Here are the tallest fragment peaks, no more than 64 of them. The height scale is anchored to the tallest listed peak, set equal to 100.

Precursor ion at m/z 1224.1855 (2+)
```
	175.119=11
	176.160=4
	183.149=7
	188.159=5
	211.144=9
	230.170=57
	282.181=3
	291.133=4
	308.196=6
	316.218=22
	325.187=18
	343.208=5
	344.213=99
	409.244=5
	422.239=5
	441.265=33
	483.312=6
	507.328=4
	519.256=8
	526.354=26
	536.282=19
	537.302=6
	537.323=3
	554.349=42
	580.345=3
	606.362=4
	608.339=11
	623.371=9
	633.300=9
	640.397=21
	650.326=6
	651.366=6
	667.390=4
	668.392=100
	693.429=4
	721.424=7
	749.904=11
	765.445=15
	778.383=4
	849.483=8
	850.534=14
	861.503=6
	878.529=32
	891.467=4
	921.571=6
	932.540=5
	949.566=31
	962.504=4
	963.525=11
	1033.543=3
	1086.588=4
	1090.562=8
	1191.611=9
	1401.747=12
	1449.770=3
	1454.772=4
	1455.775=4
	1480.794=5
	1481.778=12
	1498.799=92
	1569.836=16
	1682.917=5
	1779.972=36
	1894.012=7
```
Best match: (+229.16)-NPLNPLAPPLTGAALQNPYTR (very high)
Chemical formula: C108[13C]4H180N29[15N]O31
Error: +1.2 ppm
Share of listed intensity explained: 90%
Protein: Cuticular protein 47Ee (Cpr47Ee, A1Z8H6)
Position in protein: 75-95
Observed mass: 2446.356 Da
Order taken from the database: P9-L10, P18-T20
Assigned peaks:
- y1, 175.119
- y4, 536.282
- y5, 650.326
- y6, 778.383
- y7, 891.467
- y8, 962.504
- y9, 1033.543
- y10, 1090.562
- y11, 1191.611
- y13, 1401.747
- y14, 1498.799
- y14(2+), 749.904
- y15, 1569.836
- y16, 1682.917
- y17, 1779.972
- y18, 1894.012
- b1, 344.213
- b2, 441.265
- b3, 554.349
- b4, 668.392
- b5, 765.445
- b6, 878.529
- b7, 949.566
- y4-NH3, 519.256
- y5-NH3, 633.300
- y14-H2O, 1480.794
- y14-NH3, 1481.778
- b3-NH3, 537.323
- b4-NH3, 651.366
- b6-NH3, 861.503
- b7-NH3, 932.540
- a1, 316.218
- a3, 526.354
- a4, 640.397
- a6, 850.534
- a7, 921.571
- internal PL-CO, 183.149
- internal PL, 211.144
- internal PLA, 282.181
- internal PPL, 308.196
- internal PLN, 325.187
- internal PPLT, 409.244
- internal PLNP, 422.239
- internal PPLTGA, 537.302
- internal PLNPLA, 606.362
- whole tag, 230.170

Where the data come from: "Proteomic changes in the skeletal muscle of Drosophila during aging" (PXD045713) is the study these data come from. Source organism: Drosophila melanogaster. The sample: run type: fraction series; strain: w1118; material: thorax (skeletal muscle), male; mixed conditions: age 1 week and 8 weeks; fraction: 11. Protein digestion was performed with trypsin. Data were collected with HCD fragmentation on Orbitrap Fusion.